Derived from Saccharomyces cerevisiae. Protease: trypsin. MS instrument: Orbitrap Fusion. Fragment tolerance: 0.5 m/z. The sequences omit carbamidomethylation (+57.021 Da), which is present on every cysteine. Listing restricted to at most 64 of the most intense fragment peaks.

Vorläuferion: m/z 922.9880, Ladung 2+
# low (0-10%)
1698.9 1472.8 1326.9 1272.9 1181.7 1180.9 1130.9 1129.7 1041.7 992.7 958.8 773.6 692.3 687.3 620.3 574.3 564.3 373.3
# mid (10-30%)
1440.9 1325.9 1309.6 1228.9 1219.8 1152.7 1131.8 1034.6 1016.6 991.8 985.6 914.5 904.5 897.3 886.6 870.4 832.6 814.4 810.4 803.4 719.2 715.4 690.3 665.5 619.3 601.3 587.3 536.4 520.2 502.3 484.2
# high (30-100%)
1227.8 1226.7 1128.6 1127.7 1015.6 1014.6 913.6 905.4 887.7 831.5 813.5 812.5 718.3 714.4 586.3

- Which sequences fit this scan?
  AGEFDVVLTTFEYIIK [0.99]

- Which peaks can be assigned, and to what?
  y8 1014.6, y9 1127.7, y10 1226.7, b8 831.5, y8 13C 1015.6, b7 718.3, y7 913.6, y9 13C 1128.6, y6 812.5, y10 13C 1227.8, y15++ 887.7, y4 536.4, b6 619.3, a9 904.5, b12 1309.6, b5 520.2, y5 665.5, b6-H2O 601.3, y11 1325.9, a7 690.3, b8 13C 832.6, y12 1440.9, a8 803.4, b7 13C 719.2, b5-H2O 502.3, y11 13C 1326.9, b15 1698.9, y3 373.3, y9++ 564.3, b6 13C 620.3, b13 1472.8